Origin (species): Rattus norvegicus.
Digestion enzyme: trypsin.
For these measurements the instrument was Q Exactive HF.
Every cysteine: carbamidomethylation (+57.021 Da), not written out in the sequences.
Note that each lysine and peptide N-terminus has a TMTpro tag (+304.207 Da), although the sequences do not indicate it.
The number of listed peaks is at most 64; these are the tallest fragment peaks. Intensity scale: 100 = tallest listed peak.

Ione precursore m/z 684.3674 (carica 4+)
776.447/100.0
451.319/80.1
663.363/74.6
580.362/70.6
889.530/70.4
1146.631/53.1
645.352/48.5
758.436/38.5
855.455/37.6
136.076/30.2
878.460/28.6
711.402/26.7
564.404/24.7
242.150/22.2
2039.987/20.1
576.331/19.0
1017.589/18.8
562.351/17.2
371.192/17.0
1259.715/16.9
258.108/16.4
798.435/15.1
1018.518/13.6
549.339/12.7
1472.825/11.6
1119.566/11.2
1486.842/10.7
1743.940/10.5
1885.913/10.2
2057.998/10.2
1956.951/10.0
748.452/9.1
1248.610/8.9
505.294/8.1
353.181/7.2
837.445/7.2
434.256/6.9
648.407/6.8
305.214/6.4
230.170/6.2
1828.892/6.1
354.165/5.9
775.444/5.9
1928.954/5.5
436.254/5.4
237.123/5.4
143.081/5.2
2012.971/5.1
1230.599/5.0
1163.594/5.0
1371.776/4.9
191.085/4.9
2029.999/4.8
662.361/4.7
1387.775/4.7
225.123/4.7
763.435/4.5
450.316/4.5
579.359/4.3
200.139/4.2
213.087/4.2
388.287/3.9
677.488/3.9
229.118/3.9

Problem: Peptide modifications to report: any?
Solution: None.

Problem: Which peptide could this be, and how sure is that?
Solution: EAASILQELQVETYGSMEK - 0.99

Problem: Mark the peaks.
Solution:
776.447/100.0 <b5>
451.319/80.1 <y1>
663.363/74.6 <b4>
580.362/70.6 <y2>
889.530/70.4 <b6>
1146.631/53.1 <b8>
645.352/48.5 <b4-H2O>
758.436/38.5 <b5-H2O>
855.455/37.6 <y5>
136.076/30.2 <imm. Y>
878.460/28.6 <?>
711.402/26.7 <y3>
564.404/24.7 <?>
242.150/22.2 <internal LQ>
2039.987/20.1 <?>
576.331/19.0 <b3>
1017.589/18.8 <b7>
562.351/17.2 <y2-H2O>
371.192/17.0 <internal LQE>
1259.715/16.9 <b9>
258.108/16.4 <internal QE>
798.435/15.1 <y4>
1018.518/13.6 <y6>
549.339/12.7 <?>
1472.825/11.6 <?>
1119.566/11.2 <y7>
1486.842/10.7 <b11>
1743.940/10.5 <?>
1885.913/10.2 <?>
2057.998/10.2 <?>
1956.951/10.0 <?>
748.452/9.1 <a5>
1248.610/8.9 <y8>
505.294/8.1 <b2>
353.181/7.2 <internal LQE-H2O>
837.445/7.2 <y5-H2O>
434.256/6.9 <b1>
648.407/6.8 <?>
305.214/6.4 <whole tag>
230.170/6.2 <?>
1828.892/6.1 <y13-NH3>
354.165/5.9 <?>
775.444/5.9 <?>
1928.954/5.5 <?>
436.254/5.4 <?>
237.123/5.4 <?>
143.081/5.2 <internal AA>
2012.971/5.1 <?>
1230.599/5.0 <y8-H2O>
1163.594/5.0 <?>
1371.776/4.9 <?>
191.085/4.9 <?>
2029.999/4.8 <?>
662.361/4.7 <?>
1387.775/4.7 <b10>
225.123/4.7 <?>
763.435/4.5 <?>
450.316/4.5 <?>
579.359/4.3 <?>
200.139/4.2 <?>
213.087/4.2 <?>
388.287/3.9 <?>
677.488/3.9 <?>
229.118/3.9 <internal VE>

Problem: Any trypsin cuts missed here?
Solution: Zero missed sites.

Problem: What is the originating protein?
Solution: 26S proteasome non-ATPase regulatory subunit 12 (Psmd12, Q5XIC6), residues 161 to 179; it is shared, with other genes numbering 1.

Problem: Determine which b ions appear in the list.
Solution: b1, b2, b3, b4, b5, b6, b7, b8, b9, b10 and b11.